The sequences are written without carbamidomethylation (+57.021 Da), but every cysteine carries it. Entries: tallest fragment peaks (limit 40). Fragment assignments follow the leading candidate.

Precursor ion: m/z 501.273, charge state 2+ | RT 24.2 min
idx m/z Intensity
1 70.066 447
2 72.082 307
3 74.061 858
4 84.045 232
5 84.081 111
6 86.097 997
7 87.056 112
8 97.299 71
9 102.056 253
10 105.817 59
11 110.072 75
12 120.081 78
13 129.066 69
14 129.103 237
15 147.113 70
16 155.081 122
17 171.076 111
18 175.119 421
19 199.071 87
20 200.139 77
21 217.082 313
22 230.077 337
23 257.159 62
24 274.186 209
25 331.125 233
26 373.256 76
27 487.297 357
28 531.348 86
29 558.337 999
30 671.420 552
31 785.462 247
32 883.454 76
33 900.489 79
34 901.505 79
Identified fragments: 175.12 -> y1+; 274.19 -> y2+; 373.26 -> y3+; 487.30 -> y4+; 558.34 -> y5+; 671.42 -> y6+; 785.46 -> y7+; 900.49 -> y8+; 217.08 -> b2+; 331.13 -> b3+; 257.16 -> y2-NH3+; 199.07 -> b2-H2O+; 74.06 -> a1+; 230.08 -> N[Deamidated]N internal; 72.08 -> V immonium; 86.10 -> L/I immonium; 87.06 -> N immonium
Matches: {"TN[Deamidated]NLANVVR": "confident, 99%"}
Modifications: deamidation on N2
Molecular formula: C41H72N14O15
Intensity explained: 73%
Bonds covered: 8 of 8
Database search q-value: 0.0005
Protein: M16 family peptidase (CCNA_02661, A0A0H3CB39)
Taxon: Caulobacter vibrioides

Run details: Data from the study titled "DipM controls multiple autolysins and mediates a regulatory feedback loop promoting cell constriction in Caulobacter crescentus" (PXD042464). Taxon: Caulobacter vibrioides. Sample details: strain: NA1000 derivative; material: cells; extract: anti-FLAG co-immunoprecipitation after formaldehyde crosslinking. Peptides were produced with trypsin as the protease. Instrument: Q Exactive Plus, HCD.